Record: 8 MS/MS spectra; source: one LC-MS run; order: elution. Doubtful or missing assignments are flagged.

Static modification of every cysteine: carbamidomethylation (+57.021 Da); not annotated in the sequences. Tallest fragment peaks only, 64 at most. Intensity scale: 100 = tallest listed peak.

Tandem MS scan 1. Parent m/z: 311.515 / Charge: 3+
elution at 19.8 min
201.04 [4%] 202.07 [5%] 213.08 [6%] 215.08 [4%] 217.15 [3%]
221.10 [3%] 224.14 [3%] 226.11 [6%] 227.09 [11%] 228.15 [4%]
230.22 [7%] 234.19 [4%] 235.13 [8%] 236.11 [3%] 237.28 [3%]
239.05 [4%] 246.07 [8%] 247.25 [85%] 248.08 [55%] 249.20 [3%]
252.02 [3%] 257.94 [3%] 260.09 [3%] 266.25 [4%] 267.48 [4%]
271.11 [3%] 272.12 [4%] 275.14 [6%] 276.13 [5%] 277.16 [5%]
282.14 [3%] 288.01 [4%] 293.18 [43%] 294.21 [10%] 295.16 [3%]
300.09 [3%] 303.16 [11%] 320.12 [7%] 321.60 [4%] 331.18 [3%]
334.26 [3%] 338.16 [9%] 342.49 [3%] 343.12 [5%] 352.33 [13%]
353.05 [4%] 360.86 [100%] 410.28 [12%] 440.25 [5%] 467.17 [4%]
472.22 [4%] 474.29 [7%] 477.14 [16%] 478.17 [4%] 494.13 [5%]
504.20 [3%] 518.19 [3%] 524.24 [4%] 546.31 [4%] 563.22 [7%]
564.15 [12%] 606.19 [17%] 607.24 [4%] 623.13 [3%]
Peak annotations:
360.86: y5^2+
477.14: y3-17
410.28: y6^2+
303.16: y4-18^2+
213.08: b2
478.17: y3-17 M+1
331.18: y2
What it could be:
1) IVPEYRR 0.70

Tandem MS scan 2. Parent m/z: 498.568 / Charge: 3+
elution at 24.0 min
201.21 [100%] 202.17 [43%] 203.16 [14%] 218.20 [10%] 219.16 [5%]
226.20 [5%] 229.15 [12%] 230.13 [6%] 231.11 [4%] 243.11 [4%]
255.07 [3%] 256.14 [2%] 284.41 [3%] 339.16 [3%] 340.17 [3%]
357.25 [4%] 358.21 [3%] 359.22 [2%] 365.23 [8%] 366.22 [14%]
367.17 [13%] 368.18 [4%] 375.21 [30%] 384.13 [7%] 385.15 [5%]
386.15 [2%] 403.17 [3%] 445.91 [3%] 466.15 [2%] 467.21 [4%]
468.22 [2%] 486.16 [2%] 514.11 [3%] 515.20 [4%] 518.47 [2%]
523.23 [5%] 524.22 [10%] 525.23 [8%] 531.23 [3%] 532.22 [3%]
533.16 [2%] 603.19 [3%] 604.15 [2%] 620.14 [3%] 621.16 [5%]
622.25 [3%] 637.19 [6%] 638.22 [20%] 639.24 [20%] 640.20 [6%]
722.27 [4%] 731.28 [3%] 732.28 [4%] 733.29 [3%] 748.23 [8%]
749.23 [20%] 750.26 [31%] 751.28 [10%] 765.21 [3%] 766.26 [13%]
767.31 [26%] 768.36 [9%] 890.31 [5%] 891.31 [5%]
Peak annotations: no assignments
What it could be: unknown

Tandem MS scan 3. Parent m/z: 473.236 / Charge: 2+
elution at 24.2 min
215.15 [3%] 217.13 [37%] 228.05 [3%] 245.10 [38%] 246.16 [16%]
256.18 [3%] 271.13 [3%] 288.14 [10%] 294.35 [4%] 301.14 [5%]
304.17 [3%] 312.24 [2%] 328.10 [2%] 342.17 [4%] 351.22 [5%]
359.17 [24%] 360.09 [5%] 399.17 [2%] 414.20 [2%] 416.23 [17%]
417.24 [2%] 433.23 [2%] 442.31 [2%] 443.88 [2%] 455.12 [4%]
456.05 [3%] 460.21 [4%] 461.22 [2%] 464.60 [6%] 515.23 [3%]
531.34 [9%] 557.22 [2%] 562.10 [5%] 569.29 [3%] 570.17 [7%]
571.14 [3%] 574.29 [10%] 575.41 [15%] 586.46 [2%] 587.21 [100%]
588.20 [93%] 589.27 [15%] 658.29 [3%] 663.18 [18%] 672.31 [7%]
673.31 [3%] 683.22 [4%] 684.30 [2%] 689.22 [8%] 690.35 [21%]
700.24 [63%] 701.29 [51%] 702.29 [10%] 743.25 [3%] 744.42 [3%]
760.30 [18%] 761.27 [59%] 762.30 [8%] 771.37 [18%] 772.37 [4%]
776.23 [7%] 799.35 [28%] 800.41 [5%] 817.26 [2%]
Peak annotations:
245.10: b2
217.13: a2
771.37: b7
416.23: y3
288.14: y2
531.34: y4
570.17: y5-18
772.37: b7 M+1
271.13: y2-17
658.29: b6
571.14: y5-18 M+1
399.17: y3-17
417.24: y3 M+1
What it could be:
1) DEIGDQIR 0.95

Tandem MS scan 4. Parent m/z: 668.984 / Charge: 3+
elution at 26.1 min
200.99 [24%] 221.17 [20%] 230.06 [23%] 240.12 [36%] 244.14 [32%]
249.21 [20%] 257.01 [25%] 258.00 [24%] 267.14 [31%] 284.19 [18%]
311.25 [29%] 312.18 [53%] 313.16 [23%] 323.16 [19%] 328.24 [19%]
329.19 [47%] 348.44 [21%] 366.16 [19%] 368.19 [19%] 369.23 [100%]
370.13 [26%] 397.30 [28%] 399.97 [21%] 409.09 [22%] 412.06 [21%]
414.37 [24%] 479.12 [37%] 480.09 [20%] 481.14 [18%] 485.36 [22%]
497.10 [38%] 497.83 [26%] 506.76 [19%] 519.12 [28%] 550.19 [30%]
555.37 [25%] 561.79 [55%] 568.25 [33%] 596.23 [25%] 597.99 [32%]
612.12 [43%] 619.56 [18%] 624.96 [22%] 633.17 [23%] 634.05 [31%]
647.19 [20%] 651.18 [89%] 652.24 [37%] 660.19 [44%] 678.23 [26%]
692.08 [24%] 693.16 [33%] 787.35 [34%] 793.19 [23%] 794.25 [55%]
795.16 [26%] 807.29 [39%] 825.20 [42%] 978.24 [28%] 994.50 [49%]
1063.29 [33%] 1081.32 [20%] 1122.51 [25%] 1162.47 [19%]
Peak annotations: no assignments
What it could be: no reliable match

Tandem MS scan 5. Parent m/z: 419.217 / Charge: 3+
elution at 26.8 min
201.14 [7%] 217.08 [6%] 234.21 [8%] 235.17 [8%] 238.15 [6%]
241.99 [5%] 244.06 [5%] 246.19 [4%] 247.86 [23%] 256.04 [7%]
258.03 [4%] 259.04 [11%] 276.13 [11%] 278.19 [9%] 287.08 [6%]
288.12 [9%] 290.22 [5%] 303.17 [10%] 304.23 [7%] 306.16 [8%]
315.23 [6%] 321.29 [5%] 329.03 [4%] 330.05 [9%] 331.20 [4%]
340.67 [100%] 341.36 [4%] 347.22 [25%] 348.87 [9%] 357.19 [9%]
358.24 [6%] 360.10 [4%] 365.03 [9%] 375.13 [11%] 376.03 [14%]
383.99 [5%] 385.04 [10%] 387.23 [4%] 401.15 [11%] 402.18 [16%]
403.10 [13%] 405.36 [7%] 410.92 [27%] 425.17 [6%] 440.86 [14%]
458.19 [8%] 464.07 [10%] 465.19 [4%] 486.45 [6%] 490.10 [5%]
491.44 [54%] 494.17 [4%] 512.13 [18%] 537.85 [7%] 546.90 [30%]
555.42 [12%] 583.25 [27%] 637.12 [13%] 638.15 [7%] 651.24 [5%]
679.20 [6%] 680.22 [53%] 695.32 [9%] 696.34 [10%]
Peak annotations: no assignments
What it could be: unidentified

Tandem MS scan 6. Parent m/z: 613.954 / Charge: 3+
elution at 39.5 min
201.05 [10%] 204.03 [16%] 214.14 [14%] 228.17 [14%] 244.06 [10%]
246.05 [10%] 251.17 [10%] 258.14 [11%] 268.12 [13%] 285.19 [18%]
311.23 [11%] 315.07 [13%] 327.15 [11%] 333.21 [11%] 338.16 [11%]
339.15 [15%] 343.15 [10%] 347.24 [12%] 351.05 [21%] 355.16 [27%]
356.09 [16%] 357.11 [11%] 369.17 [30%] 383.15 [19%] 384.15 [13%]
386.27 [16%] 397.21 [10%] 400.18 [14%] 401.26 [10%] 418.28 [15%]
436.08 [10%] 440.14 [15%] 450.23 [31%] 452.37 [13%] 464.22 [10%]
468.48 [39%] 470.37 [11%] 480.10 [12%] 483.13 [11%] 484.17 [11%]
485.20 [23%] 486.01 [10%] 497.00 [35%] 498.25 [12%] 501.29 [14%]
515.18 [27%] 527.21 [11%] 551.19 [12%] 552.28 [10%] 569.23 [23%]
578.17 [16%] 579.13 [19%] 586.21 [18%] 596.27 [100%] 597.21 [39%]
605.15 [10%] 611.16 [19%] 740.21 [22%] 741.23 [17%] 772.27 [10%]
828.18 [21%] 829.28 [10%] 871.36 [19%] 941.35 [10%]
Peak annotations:
450.23: b10^2+
740.21: y6
828.18: b9
611.16: y5
204.03: y2
386.27: b8^2+
315.07: y3-18
333.21: y3
829.28: b9 M+1
464.22: y4
What it could be:
1) MSHISTGGGASLEFMEGK with an M+1 precursor 0.90

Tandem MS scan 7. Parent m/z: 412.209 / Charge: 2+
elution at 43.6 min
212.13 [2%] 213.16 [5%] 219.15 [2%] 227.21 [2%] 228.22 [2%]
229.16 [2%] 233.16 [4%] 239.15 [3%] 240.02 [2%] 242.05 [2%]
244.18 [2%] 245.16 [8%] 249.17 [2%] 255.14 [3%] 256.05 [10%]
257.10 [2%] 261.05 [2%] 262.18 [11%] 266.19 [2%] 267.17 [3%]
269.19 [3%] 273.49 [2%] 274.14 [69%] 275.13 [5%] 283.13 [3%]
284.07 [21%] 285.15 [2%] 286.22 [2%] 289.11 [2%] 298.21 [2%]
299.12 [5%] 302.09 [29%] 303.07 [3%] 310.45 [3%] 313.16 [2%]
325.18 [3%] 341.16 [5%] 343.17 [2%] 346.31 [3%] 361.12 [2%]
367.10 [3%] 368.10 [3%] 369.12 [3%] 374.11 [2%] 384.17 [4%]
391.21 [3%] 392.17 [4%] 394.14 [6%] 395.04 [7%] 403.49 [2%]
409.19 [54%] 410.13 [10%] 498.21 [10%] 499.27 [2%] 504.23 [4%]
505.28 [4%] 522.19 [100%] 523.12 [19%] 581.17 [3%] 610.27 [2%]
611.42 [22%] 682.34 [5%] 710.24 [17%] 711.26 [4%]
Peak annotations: no assignments
What it could be: none found

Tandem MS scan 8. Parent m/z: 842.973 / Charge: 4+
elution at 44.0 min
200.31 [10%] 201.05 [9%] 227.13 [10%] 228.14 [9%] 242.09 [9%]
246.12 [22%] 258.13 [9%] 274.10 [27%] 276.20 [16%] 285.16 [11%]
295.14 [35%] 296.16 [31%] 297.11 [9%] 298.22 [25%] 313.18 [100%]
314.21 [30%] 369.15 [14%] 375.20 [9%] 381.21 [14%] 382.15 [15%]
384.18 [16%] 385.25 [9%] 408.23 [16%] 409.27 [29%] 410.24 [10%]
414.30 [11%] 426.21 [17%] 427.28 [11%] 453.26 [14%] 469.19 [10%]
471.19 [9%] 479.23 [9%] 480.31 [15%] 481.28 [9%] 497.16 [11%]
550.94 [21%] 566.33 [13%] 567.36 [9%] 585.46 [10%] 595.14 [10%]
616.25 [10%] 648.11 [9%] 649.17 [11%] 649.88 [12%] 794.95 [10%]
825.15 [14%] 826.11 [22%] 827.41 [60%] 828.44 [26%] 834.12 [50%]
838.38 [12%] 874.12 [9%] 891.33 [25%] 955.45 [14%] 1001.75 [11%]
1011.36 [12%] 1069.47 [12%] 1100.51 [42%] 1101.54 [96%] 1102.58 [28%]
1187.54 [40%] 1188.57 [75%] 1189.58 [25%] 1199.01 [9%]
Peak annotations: no assignments
What it could be: unassigned

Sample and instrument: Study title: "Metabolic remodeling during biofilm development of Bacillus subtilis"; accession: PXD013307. Sample source (organism): Bacillus subtilis subsp. subtilis NCIB 3610 = ATCC 6051 = DSM 10. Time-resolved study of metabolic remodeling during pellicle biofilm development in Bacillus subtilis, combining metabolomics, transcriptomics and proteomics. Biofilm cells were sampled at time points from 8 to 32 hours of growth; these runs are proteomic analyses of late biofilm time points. The protein sample was treated with trypsin for digestion. Fragmentation = HCD. Fragment masses are of low resolution, good to about 0.5 m/z.